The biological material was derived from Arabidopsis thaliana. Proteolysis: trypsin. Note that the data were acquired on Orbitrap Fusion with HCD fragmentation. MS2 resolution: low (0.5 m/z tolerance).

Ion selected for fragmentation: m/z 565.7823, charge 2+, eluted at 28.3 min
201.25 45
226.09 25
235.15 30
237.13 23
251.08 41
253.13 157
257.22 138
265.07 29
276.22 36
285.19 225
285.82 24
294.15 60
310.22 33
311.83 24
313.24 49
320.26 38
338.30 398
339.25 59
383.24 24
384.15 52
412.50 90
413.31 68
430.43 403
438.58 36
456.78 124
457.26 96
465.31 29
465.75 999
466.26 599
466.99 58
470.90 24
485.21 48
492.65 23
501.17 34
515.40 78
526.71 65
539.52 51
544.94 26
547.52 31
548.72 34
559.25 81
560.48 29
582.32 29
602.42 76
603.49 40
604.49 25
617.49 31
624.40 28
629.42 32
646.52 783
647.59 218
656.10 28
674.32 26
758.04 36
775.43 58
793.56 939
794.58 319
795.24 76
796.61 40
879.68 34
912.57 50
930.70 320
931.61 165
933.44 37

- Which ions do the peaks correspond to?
  201.25 (b2), 320.26 (b3-H2O), 338.30 (b3), 412.50 (y4-H2O), 430.43 (y4), 465.75 (y8²⁺), 559.25 (y5), 629.42 (y6-NH3), 646.52 (y6), 647.59 (y6 isotope), 775.43 (y7-H2O), 793.56 (y7), 794.58 (y7 isotope), 912.57 (y8-H2O), 930.70 (y8), 931.61 (y8 isotope)

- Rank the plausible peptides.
  TVHFSEPSAR
Posterior probability: 99%

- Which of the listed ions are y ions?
  y4, y5, y6, y7 and y8.

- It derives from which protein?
  Aminopeptidase P2 (APP2, Q8RY11), residues 521 to 530; the same sequence is also encoded elsewhere (other genes: 4).

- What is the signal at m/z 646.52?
  For m/z 646.52, the assignment is y6: the last 6 residues (SEPSAR), charge 1+.